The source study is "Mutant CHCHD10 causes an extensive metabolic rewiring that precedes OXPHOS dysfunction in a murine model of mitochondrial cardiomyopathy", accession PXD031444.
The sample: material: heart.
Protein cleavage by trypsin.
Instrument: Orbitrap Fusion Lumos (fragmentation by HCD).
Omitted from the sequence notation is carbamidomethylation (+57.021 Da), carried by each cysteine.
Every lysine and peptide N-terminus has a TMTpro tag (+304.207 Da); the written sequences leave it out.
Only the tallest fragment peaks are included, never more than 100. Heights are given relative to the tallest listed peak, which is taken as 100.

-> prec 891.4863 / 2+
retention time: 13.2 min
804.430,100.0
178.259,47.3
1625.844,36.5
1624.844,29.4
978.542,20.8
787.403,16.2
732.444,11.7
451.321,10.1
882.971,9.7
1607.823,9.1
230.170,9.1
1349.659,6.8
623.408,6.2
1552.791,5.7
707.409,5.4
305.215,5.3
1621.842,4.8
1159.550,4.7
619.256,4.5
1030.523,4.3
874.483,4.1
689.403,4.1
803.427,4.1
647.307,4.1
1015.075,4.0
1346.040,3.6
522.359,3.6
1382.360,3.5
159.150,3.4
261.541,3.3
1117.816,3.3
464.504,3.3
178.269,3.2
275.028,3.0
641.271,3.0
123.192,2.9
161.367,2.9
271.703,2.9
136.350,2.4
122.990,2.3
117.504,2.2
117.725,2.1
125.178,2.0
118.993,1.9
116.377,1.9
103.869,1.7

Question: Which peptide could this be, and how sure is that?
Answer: NRNDPEETAK
ID confidence: very high
Could also be: nothing close

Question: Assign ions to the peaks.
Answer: 305.215 -> intact tag, 451.321 -> y1, 522.359 -> y2, 623.408 -> y3, 689.403 -> b3, 787.403 -> b4-NH3, 804.430 -> b4, 882.971 -> prec-NH3++, 978.542 -> y6, 1030.523 -> b6

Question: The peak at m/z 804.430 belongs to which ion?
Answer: m/z 804.430 is b4: the first 4 residues (NRND), charge 1+.

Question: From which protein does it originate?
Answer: Major vault protein (Mvp, Q9EQK5), residues 551 to 560.